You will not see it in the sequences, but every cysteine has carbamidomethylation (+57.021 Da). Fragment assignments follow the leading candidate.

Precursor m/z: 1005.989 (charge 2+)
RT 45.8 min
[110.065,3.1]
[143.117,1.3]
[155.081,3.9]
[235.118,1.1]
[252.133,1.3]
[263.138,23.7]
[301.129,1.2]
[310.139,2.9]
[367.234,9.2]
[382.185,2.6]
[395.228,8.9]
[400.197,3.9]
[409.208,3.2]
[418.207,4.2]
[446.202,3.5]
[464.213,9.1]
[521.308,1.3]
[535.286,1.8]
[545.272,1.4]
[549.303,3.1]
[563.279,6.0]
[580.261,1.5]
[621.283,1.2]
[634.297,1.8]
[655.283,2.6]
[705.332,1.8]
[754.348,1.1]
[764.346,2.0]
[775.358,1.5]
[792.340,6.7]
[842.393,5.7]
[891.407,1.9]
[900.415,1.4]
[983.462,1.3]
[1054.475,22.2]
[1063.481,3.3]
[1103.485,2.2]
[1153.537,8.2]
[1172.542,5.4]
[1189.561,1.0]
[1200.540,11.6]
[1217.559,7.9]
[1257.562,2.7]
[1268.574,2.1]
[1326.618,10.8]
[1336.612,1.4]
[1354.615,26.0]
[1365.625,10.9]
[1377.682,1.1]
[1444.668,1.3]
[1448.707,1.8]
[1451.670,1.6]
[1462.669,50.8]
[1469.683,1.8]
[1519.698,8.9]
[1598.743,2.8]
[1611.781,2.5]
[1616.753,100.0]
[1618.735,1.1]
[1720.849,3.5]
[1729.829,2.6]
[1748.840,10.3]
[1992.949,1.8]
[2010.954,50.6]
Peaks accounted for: 263.14 = y2 | 400.20 = y3 | 634.30 = y5 | 705.33 = y6 | 842.39 = y7 | 1054.48 = y9 | 1153.54 = y10 | 1268.57 = y11 | 1365.63 = y12 | 1462.67 = y13 | 1519.70 = y14 | 1616.75 = y15 | 1729.83 = y16 | 395.23 = b4 | 549.30 = b6 | 1377.68 = b14 | 1448.71 = b15 | 1611.78 = b16 | 1748.84 = b17 | 382.19 = y3-H2O | 1444.67 = y13-H2O | 1598.74 = y15-H2O | 367.23 = a4 | 521.31 = a6 | 1720.85 = a17 | 2010.95 = p | 155.08 = int(PG) | 235.12 = int(HP) | 252.13 = int(PGP) | 301.13 = int(YH) | 310.14 = int(PPD) | 409.21 = int(PPDV) | 464.21 = int(PGPPD) | 563.28 = int(PGPPDV) | 621.28 = int(PPDVPD) | 655.28 = int(PDHAAY)
Match: [-17.0265]-QLGLPGPPDVPDHAAYHPF [99%]
Modified residues: cyclisation to pyroglutamate on the N-terminus
Matched intensity: 77%
Species: Homo sapiens
Measured neutral mass: 2009.963 Da
Residues whose order the peaks leave open: Q1-G3, P11-D12, P18-F19

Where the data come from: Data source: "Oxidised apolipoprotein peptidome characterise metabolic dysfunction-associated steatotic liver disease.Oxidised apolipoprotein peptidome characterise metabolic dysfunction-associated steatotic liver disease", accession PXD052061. The analysed material came from Homo sapiens. Serum extracted with two acetonitrile-based methods (low molecular weight proteomics with trypsin digestion; endogenous peptidomics); untargeted LC-MS/MS on Q Exactive, label free, analysed with PEAKS. Sample details: material: serum. The experiment did not involve protease digestion of the sample. Instrument | Q Exactive.